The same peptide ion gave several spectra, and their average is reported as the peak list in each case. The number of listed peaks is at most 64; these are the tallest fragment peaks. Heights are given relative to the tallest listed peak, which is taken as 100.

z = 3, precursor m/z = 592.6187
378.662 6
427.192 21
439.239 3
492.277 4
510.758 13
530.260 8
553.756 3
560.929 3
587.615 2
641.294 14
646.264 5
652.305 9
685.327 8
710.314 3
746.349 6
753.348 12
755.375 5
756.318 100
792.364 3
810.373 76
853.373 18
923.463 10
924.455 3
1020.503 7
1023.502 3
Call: RPGAGSDDPLGTC[Carbamidomethyl]TMIK
Confidence: 0.99
Modified residues: carbamidomethylation on C13; Explained intensity: 87%; Backbone bonds with an ion: 8 of 16; Order taken from the database: R1-G5, S6-D7, T14-K17
Explained peaks:
m/z 378.662: b8(2+)
m/z 427.192: b9(2+)
m/z 439.239: b5
m/z 492.277: y4
m/z 510.758: y9(2+)
m/z 553.756: b12-H2O(2+)
m/z 641.294: b7
m/z 652.305: y5
m/z 753.348: y6
m/z 756.318: b8
m/z 792.364: y7-H2O
m/z 810.373: y7
m/z 853.373: b9
m/z 923.463: y8
m/z 924.455: y8 isotope
m/z 1020.503: y9

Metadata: Taxon: Zea mays. Peptides were fragmented with CID.